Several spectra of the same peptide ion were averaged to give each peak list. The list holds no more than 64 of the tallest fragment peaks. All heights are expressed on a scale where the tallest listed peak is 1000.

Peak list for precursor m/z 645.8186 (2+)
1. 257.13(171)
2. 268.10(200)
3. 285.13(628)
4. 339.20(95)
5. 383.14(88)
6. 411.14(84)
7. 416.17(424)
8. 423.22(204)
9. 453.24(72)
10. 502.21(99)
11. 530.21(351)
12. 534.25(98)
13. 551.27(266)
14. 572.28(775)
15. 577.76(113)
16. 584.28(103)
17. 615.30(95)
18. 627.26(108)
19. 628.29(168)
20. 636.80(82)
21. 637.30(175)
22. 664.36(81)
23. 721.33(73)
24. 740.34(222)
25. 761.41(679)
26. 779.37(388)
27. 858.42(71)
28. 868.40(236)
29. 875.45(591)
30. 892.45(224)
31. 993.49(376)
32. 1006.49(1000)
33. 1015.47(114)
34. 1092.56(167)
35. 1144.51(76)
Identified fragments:
257.13 a_2
285.13 b_2
339.20 internal PIQ
383.14 internal HMN
416.17 b_3
423.22 y_3
453.24 internal NPIQ
502.21 a_4
530.21 b_4
534.25 y_4-NH3
551.27 y_4
572.28 y_9(2+)
615.30 internal PIQFE
627.26 b_5
636.80 precursor-H2O(2+)
637.30 precursor-NH3(2+)
664.36 y_5
740.34 b_6
761.41 y_6
858.42 y_7-NH3
868.40 b_7
875.45 y_7
1006.49 y_8
1015.47 b_8
1144.51 b_9
Proposed peptides:
  FHMNPIQFEK, probability 99%
Modified residues: none | Elemental formula: C60H87N15O15S | Monoisotopic mass: 1289.6227 Da | Order taken from the database: none

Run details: The sample analysed here came from Zea mays. The fragmentation method was CID.